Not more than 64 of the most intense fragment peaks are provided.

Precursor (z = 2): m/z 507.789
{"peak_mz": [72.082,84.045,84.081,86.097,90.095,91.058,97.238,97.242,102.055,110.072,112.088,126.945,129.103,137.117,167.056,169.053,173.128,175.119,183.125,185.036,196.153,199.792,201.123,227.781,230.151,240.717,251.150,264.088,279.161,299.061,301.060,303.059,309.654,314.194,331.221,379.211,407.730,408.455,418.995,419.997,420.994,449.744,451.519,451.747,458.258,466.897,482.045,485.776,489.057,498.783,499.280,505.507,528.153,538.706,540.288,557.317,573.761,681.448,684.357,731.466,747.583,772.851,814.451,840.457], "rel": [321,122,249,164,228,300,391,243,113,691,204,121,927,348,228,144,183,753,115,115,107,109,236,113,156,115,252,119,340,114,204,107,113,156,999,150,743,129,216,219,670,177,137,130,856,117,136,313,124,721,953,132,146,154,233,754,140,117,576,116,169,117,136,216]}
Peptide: VTKEPERR
Match probability: 70%
Interpreted peaks:
m/z 331.221: y2
m/z 499.280: precursor-NH3^2
m/z 458.258: b4
m/z 557.317: y4
m/z 175.119: y1
m/z 407.730: y6^2
m/z 498.783: precursor-H2O^2
m/z 684.357: b6
m/z 279.161: y4^2
m/z 72.082: imm. V
m/z 84.081: imm. K-NH3
m/z 201.123: b2
m/z 540.288: y4-NH3
m/z 840.457: b7
m/z 112.088: imm. R-NH3
m/z 173.128: a2
m/z 449.744: y7-NH3^2
m/z 314.194: y2-NH3
m/z 230.151: int(TK)
m/z 814.451: y6
m/z 84.045: imm. E-H2O
m/z 102.055: imm. E

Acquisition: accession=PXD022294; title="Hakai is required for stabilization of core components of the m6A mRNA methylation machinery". This one is from Drosophila melanogaster. Conditions of this sample: strain: S2R+; material: cells; silac mix: Hakai knockdown (heavy) vs lacZ control knockdown (light), forward. For digestion, trypsin was used. The spectra come from Q Exactive Plus, and fragmentation was by HCD.